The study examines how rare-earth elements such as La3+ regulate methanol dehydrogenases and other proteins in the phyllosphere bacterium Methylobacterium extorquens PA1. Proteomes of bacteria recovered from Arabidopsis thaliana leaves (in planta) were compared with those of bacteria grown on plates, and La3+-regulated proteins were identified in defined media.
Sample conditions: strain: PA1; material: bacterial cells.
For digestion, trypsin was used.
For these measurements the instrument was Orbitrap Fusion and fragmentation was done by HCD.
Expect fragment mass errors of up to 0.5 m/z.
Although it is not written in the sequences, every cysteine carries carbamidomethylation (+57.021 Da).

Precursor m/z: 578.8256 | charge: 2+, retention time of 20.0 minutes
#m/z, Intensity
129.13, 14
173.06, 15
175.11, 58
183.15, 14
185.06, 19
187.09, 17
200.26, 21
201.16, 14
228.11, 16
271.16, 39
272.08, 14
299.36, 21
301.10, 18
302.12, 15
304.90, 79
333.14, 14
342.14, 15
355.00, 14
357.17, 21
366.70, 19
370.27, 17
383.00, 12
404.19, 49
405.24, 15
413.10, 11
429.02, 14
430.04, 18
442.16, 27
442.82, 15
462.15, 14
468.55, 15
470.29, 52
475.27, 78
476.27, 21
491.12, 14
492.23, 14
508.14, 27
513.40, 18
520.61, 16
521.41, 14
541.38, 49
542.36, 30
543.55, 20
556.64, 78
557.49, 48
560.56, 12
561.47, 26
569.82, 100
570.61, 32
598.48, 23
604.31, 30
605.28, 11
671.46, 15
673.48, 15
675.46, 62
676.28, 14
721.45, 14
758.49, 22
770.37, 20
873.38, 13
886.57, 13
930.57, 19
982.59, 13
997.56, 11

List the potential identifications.
AAGAVVEEVRR (0.99)

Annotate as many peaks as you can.
m/z 175.11: y1
m/z 200.26: b3
m/z 271.16: b4
m/z 370.27: b5
m/z 508.14: y9 2+
m/z 569.82: p-H2O 2+
m/z 598.48: b7
m/z 671.46: y5-NH3
m/z 886.57: y7
m/z 982.59: b10
m/z 997.56: y9-NH3

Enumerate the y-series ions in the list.
y1, y7 and y9.

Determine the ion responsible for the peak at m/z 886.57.
Peak at m/z 886.57, assigned y7: the last 7 residues (VVEEVRR), charge 1+.